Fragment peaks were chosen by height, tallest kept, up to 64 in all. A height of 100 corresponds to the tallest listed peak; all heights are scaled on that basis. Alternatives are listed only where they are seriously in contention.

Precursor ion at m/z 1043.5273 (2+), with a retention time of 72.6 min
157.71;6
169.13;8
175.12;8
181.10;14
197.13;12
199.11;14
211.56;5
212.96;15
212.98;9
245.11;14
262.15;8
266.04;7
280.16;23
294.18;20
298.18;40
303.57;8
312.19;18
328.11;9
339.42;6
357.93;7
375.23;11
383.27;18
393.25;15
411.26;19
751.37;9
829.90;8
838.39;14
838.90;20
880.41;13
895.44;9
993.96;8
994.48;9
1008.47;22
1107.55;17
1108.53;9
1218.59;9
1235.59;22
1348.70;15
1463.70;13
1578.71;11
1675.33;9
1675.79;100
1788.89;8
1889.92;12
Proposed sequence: VPTLPDDIQVQENFDLSR
ID confidence: secure, 99%
Competing matches: nothing close
Mods: none | Theoretical neutral mass: 2085.0378 Da | Share of listed intensity explained: 82% | Cleavages seen: 14 of 17 | Measured neutral mass: 2085.040 Da
Annotated peaks:
1675.79  y(14)
298.18  b(3)
280.16  b(3)-H2O
1008.47  y(8)
1235.59  y(10)
838.90  y(14)^2 M+1
294.18  int. PTL-H2O
411.26  b(4)
312.19  int. PTL
383.27  a(4)
1107.55  y(9)
393.25  b(4)-H2O
1348.70  y(11)
181.10  int. PT-H2O
199.11  int. PT
838.39  y(14)^2
880.41  y(7)
1463.70  y(12)
197.13  b(2)
1889.92  y(16)
375.23  y(3)
1578.71  y(13)
751.37  y(6)
1218.59  y(10)-NH3
328.11  int. PDD
175.12  y(1)
169.13  a(2)
1788.89  y(15)
262.15  y(2)
829.90  y(14)-NH3^2

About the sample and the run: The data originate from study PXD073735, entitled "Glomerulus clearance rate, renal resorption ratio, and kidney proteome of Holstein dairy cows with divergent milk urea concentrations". Species: Bos taurus. Recorded for this sample: strain: German Holstein; material: kidney cortex and medulla; medium: total mixed ration, 15% crude protein. Proteolysis: trypsin. The mass spectrometer was Q Exactive HF.